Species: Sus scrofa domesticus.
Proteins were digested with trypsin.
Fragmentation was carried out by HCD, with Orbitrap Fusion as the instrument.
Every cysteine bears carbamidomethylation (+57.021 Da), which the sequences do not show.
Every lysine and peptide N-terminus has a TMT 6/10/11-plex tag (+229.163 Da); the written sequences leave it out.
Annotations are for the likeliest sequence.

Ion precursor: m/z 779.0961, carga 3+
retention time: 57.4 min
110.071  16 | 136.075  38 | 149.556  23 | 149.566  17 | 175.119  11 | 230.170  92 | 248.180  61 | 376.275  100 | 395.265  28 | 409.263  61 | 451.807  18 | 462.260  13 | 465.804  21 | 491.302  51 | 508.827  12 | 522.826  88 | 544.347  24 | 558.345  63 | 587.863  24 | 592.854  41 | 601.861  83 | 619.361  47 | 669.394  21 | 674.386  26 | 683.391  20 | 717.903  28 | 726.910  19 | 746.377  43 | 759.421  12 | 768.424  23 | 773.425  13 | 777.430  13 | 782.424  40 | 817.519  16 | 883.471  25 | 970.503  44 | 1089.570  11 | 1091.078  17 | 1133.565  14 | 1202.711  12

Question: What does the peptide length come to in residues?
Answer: Residue count: 14.

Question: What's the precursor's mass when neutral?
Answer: Neutral mass: 2334.266 Da; formula: (m/z − 1.00728) × 3.

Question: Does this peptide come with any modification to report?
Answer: No, none.

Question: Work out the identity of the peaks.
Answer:
376.275  y1 +K
491.302  y2 +D
619.361  y3 +Q
782.424  y4 +Y
883.471  y5 +T
970.503  y6 +S
1133.565  y7 +Y
817.519  b3 +KTE
409.263  b3++
465.804  b4++ +I
522.826  b5++ +N
558.345  b6++ +A
1202.711  b7 +S
601.861  b7++
683.391  b8++ +Y
726.910  b9++ +S
777.430  b10++ +T
592.854  b7-H2O++
674.386  b8-H2O++
717.903  b9-H2O++
768.424  b10-H2O++
773.425  precursor-NH3+++
136.075  imm(Y)
230.170  cleaved tag

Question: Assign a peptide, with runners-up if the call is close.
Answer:
1. KTEINASYSTYQDK - 99%

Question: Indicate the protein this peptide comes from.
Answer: Membrane cofactor protein (A0A480W2Z4), residues 362 to 375 (not unique: other genes encoding it, 1).

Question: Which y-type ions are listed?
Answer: y1, y2, y3, y4, y5, y6 and y7.

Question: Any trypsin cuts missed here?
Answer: The chain stayed uncut after K1, which makes 1.

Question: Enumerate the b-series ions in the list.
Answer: b3, b4, b5, b6, b7, b8, b9 and b10.